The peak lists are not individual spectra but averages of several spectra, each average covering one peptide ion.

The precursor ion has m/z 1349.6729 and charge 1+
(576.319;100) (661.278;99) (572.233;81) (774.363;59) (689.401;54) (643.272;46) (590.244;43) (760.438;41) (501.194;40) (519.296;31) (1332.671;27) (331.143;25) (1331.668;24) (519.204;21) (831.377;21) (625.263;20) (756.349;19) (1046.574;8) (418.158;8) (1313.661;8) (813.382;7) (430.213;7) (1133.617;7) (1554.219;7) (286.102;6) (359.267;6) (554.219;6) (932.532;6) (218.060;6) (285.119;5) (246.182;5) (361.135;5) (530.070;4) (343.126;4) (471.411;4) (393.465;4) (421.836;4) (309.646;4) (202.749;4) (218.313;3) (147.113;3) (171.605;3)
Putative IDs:
1. ST[+27.9949]SGGTAALGC[+57.0215]LVK	0.50
2. S[+27.9949]TSGGTAALGC[+57.0215]LVK	0.40
3. STS[+27.9949]GGTAALGC[+57.0215]LVK	0.10
The site of the modification is ambiguous.
Fragment annotation, assuming the first: {"y1": 147.113, "internal-GC[+57.0215]": 218.060, "y2": 246.182, "internal-LGC[+57.0215]": 331.143, "y3": 359.267, "b4": 361.135, "b5": 418.158, "internal-GC[+57.0215]LV": 430.213, "b6": 519.204, "y4": 519.296, "b7-H2O": 572.233, "y5": 576.319, "b7": 590.244, "b8-H2O": 643.272, "b8": 661.278, "y6": 689.401, "b9-H2O": 756.349, "y7": 760.438, "b9": 774.363, "b10-H2O": 813.382, "b10": 831.377, "y9": 932.532, "y11": 1046.574, "p-H2O": 1331.668, "p-H2O iso1": 1332.671}

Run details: Fragmentation = HCD.